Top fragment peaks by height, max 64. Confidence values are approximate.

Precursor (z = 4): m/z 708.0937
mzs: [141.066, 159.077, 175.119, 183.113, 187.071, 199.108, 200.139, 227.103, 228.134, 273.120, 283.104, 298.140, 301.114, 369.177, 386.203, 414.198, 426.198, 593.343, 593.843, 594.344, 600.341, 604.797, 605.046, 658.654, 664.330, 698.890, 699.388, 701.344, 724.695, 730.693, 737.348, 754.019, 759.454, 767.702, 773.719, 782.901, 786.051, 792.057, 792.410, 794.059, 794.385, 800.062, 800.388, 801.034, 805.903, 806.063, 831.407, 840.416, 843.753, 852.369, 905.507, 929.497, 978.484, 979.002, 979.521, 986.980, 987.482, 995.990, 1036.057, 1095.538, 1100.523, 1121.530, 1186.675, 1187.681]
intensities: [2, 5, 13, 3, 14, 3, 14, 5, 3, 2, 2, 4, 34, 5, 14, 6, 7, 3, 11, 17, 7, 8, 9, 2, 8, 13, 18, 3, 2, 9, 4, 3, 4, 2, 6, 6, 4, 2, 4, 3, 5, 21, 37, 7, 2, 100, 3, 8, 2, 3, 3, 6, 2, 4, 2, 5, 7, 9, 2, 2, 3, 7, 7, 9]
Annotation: 159.077 a2, 175.119 y1, 187.071 b2, 199.108 internal-PE-28, 200.139 internal-NI-28, 227.103 internal-PE, 228.134 internal-NI, 273.120 a3, 283.104 b3-18, 298.140 internal-PEA, 301.114 b3, 386.203 a4, 414.198 b4, 426.198 internal-PEAQ, 600.341 y9^2, 664.330 y16^3, 730.693 y18^3, 782.901 y12^2, 806.063 y20^3, 831.407 y13-18^2, 840.416 y13^2, 843.753 y21^3, 986.980 y16-18^2, 987.482 y16-17^2, 995.990 y16^2, 1095.538 y18^2
ID: GENIPEAQPVDDSYDARRLEENRR
Assignment confidence: highly likely, 90%
Modified residues: none
Formula: C116H185N39O44
Error: +0.7 ppm
Backbone bonds with an ion: 9 of 23
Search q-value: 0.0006
Organism: Akkermansia muciniphila
Neutral mass: 2828.346 Da
Order not fixed by the main ion series: G1-E2, P5-E6, A7-Q8, P9-D11, S13-D15, A16-R23

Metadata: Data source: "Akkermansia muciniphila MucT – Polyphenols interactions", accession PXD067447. The material is from Akkermansia muciniphila ATCC BAA-835. The sample: strain: MucT (ATCC BAA-835); material: cells; medium: basal medium; treatment: vehicle control; time: 12 h. The enzyme used for digestion was trypsin. Acquisition details: instrument Orbitrap Exploris 480, fragmentation HCD.